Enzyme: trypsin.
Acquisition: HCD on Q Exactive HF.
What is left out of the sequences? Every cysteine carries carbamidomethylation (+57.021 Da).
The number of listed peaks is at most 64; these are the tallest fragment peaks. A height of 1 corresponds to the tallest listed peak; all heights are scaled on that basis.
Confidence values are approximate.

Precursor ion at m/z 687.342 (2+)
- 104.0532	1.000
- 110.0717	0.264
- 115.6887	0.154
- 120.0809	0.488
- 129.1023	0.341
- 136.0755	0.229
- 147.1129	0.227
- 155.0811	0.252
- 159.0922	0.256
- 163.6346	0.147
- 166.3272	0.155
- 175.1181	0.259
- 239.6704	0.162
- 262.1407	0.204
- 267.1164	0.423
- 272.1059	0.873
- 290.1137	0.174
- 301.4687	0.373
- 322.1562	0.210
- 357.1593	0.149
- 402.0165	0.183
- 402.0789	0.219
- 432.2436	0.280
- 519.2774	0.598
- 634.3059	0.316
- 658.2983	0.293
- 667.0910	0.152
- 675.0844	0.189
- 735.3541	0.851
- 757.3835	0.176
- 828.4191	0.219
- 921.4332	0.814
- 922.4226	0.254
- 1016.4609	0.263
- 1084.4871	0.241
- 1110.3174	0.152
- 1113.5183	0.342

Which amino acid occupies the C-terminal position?
K, lysine.

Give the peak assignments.
147.1129: y1 +K | 658.2983: y6 | 757.3835: y7 +V | 828.4191: y8 +A | 1016.4609: y10 +GM | 1113.5183: y11 +P | 129.1023: y1-H2O | 357.1593: internal-PGMA | 104.0532: imm M | 120.0809: imm F | 136.0755: imm Y

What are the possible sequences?
FLPGMAVSYSSSK
Confidence: confident, 99%

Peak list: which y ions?
y1, y6, y7, y8, y10 and y11.